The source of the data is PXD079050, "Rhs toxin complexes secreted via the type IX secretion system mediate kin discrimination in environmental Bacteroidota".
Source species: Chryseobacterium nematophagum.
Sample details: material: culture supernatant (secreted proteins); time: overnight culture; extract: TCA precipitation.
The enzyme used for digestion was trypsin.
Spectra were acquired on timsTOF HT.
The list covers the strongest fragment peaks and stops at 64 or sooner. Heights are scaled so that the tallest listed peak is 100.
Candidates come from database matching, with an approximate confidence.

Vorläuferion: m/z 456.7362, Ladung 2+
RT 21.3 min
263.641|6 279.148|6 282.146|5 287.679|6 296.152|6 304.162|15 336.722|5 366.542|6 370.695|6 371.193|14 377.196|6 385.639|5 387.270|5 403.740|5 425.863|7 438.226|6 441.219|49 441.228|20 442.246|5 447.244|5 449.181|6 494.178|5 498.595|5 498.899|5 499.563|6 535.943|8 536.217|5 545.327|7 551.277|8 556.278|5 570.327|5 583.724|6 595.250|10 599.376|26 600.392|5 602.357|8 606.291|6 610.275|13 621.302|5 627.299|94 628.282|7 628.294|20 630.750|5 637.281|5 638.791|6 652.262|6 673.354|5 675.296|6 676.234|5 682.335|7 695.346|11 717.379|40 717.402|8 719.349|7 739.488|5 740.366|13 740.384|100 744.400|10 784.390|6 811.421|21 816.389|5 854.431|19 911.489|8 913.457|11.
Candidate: TAIWHER
Est. probability: 99%
Modified residues: none
Molecular formula: C41H61N13O11
Monoisotopic mass: 911.4613 Da
Precursor error: -3.8 ppm
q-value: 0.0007
From protein: RagB/SusD family nutrient uptake outer membrane protein (D1632_13010, A0A3M7L919)
Protein positions: 408-414
Organism: Chryseobacterium nematophagum
Order not shown by the fragments: E6-R7
Fragment assignments:
- 296.15: b5-H2O²⁺
- 304.16: y2
- 370.70: y5²⁺
- 441.22: y3
- 610.28: y4-NH3
- 627.30: y4
- 740.38: y5
- 811.42: y6